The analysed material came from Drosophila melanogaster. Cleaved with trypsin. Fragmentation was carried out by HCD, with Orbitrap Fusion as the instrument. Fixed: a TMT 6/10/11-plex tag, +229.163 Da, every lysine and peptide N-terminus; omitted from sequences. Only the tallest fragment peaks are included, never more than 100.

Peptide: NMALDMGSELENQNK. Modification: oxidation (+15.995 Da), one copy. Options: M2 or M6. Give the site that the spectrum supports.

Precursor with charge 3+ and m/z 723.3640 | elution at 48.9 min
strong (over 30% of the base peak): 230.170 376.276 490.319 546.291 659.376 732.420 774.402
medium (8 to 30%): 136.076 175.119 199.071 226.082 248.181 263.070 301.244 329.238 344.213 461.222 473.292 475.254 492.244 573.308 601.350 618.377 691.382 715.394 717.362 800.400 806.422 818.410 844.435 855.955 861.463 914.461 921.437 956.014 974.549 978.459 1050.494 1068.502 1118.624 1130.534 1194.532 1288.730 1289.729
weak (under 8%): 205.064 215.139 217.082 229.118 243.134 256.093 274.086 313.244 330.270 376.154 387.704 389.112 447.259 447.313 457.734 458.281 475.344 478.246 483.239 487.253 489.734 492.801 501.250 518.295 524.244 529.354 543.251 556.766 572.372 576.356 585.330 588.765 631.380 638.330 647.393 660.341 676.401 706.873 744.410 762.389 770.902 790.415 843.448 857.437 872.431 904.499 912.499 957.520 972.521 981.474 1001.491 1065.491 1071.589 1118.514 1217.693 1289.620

The modified residue is M6: NMALDM[+15.9949]GSELENQNK. With the modification on M6 there is a fit to b3+ at 546.291, b4+ at 659.376 and b5+ at 774.402; with it on M2 there is not.

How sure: 0.99
Ion assignments:
* 376.276 = y1+ +K
* 490.319 = y2+ +N
* 618.377 = y3+ +Q
* 732.420 = y4+ +N
* 861.463 = y5+ +E
* 974.549 = y6+ +L
* 344.213 = b1+ +N
* 475.254 = b2+ +M
* 546.291 = b3+ +A
* 659.376 = b4+ +L
* 774.402 = b5+ +D
* 921.437 = b6+ +M[+15.9949]
* 978.459 = b7+ +G
* 1065.491 = b8+ +S
* 1194.532 = b9+ +E
* 473.292 = y2-NH3+
* 601.350 = y3-NH3+
* 715.394 = y4-NH3+
* 843.448 = y5-H2O+
* 844.435 = y5-NH3+
* 957.520 = y6-NH3+
* 857.437 = b6-CH4SO+
* 914.461 = b7-CH4SO+
* 1001.491 = b8-CH4SO+
* 1130.534 = b9-CH4SO+
* 447.259 = a2+
* 518.295 = a3+
* 631.380 = a4+
* 717.362 = precursor-H2O+++
* 199.071 = int SE-H2O
* 205.064 = int M[+15.9949]G
* 215.139 = int EL-CO
* 217.082 = int SE
* 229.118 = int LD
* 243.134 = int EL
* 263.070 = int DM[+15.9949]
* 376.154 = int LDM[+15.9949]
* 230.170 = cleaved tag